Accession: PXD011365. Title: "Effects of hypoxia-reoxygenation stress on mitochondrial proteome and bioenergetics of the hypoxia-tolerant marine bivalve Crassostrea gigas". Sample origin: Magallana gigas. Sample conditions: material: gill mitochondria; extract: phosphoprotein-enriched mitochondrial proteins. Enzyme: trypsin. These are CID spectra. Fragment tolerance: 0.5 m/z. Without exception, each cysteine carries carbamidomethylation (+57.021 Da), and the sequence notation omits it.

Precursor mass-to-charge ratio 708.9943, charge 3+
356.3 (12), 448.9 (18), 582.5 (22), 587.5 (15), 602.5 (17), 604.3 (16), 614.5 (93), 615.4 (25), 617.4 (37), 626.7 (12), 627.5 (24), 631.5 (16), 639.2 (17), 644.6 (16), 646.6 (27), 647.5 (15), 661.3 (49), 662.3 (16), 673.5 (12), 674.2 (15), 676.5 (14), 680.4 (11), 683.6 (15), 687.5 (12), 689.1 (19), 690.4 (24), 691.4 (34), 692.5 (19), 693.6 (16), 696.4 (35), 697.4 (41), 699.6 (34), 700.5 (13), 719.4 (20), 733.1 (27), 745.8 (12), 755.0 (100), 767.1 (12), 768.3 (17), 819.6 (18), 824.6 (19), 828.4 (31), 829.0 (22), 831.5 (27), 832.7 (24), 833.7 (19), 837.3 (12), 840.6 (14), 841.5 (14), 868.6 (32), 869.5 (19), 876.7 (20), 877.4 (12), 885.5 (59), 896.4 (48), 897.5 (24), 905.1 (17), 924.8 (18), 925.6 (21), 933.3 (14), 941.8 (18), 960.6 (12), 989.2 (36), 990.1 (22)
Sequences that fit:
1) [Acetyl]-AELNFGYDNPMGLGSNDLR (0.99)
Modifications: acetylation on the N-terminus
Molecular formula: C91H137N25O32S
Error: +1.3 ppm
Measured neutral mass: 2123.961 Da
Residues the ladder does not order: A1-L3, D8-P10, S15-R19
Assigned peaks:
m/z 604.3: y5
m/z 661.3: y6
m/z 831.5: y8
m/z 755.0: y14^2+
m/z 828.4: y15^2+
m/z 885.5: y16^2+
m/z 356.3: b3
m/z 617.4: b5
m/z 674.2: b6
m/z 837.3: b7
m/z 582.5: b10^2+
m/z 676.5: b12^2+
m/z 733.1: b13^2+
m/z 662.3: y6 iso1